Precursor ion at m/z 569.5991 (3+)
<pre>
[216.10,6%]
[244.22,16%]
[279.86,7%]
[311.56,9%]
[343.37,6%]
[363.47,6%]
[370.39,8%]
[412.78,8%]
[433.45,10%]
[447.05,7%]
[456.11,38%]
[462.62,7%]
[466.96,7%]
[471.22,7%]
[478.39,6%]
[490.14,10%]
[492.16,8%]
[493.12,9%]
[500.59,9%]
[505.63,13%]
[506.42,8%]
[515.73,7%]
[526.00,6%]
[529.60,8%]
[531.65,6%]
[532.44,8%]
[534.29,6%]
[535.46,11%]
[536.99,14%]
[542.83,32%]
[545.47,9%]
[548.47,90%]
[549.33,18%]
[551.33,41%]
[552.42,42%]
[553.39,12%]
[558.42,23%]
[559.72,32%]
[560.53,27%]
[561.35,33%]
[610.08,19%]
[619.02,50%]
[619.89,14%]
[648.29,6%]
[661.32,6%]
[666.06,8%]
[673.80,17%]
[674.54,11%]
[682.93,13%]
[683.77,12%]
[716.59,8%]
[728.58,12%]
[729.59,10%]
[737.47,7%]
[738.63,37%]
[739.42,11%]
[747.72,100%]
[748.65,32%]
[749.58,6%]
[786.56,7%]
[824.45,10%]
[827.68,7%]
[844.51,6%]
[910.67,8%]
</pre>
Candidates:
* NVEKPESVSDHM[Oxidation]YR (0.99)
Calculated monoisotopic mass: 1705.7730 Da | Precursor mass error: +1.5 ppm | Matched intensity: 25% | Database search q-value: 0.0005 | Protein match: 5'-deoxynucleotidase HDDC2 (Hddc2, Q3SXD3) | Position in protein: 34-47 | Precursor neutral mass: 1705.775 Da | Residues the ladder does not order: N1-V2, P5-E6, S7-V8, H11-R14
Marked peaks: 311.56 [y4++] | 433.45 [b8-H2O++] | 471.22 [b4+] | 505.63 [y8++] | 551.33 [b5-NH3+] | 619.02 [y10++] | 682.93 [y11++] | 737.47 [y5+] | 747.72 [y12++] | 824.45 [y6+]

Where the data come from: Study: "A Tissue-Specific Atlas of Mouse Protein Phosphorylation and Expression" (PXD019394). Species: Mus musculus. Experimental condition: run type: fraction series; material: brain; extract: whole proteome, in-gel tryptic digest; fraction: 11. The digest was prepared with trypsin. Measured on LTQ Orbitrap (CID). Expect fragment mass errors of up to 0.5 m/z.